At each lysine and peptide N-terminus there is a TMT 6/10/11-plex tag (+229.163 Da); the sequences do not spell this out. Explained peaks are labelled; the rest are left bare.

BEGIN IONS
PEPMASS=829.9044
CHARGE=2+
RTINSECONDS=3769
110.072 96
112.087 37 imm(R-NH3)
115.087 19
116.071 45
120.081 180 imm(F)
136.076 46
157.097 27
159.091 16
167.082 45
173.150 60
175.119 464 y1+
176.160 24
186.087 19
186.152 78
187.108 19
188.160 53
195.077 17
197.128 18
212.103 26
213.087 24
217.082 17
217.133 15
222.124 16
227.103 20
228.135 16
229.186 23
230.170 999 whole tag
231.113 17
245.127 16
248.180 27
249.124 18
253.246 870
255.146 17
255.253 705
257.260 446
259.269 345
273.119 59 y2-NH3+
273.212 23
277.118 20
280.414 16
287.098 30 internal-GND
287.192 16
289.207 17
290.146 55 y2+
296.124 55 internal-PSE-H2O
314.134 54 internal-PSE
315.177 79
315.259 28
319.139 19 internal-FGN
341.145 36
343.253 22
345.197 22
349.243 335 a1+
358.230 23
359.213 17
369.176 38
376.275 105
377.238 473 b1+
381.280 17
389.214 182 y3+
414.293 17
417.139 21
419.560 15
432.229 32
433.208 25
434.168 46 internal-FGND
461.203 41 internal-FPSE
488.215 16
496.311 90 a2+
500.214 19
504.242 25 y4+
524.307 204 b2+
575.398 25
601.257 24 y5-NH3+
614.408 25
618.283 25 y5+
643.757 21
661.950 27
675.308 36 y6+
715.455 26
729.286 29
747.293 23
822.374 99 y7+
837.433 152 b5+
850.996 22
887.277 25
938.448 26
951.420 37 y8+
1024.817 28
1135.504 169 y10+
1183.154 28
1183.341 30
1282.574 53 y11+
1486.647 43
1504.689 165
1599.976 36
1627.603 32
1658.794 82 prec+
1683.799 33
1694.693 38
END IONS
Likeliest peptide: FFPSEFGNDVDR (near certain, 99%)
Calculated mass: 1657.7939 Da; Precursor mass error: +0.2 ppm; Explained intensity: 47%; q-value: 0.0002; From protein: Phenylcoumaran benzylic ether reductase Betv6 (KIW84_050533, A0A9D5ACK1); Residues: 108-119; Residues the ladder does not order: P3-S4

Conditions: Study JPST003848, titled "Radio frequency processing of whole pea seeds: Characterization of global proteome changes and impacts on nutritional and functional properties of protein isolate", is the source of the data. Sampled organism(s): Lathyrus oleraceus subsp. oleraceus. Sample conditions: material: seed protein isolate. The proteins were cleaved with trypsin. The instrument in this experiment was Q Exactive.